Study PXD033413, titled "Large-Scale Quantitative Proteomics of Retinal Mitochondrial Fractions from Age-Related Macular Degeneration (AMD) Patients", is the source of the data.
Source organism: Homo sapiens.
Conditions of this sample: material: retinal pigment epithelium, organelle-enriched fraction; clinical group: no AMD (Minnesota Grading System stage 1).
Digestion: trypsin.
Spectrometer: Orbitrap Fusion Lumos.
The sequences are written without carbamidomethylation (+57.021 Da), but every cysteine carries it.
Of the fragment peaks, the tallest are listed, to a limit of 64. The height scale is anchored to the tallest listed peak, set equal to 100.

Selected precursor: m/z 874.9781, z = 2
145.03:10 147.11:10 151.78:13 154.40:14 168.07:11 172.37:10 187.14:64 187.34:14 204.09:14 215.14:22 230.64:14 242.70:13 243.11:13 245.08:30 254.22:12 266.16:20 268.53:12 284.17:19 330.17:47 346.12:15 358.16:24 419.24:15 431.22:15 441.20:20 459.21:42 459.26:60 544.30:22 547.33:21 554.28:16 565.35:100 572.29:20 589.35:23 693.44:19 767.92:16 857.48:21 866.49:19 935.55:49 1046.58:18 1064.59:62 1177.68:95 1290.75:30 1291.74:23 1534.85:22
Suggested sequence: TLDEILENQKPALHK
Chance of being right: 0.99
Chemical formula: C77H129N21O25
Error: -3.0 ppm
Explained intensity: 73%
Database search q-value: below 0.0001
Source protein: Utrophin (UTRN, P46939)
Location: 952-966
Neutral mass: 1747.942 Da
Peak annotations: 147.11 [y_1]; 187.14 [a_2]; 215.14 [b_2]; 245.08 [internal DE]; 266.16 [y_2-H2O]; 284.17 [y_2]; 330.17 [b_3]; 358.16 [internal LDE]; 419.24 [internal PALH]; 431.22 [a_4]; 441.20 [b_4-H2O]; 459.21 [b_4]; 544.30 [a_5]; 554.28 [b_5-H2O]; 565.35 [y_5]; 572.29 [b_5]; 589.35 [y_10++]; 693.44 [y_6]; 767.92 [y_13++]; 935.55 [y_8]; 1046.58 [y_9-H2O]; 1064.59 [y_9]; 1177.68 [y_10]; 1290.75 [y_11]; 1534.85 [y_13]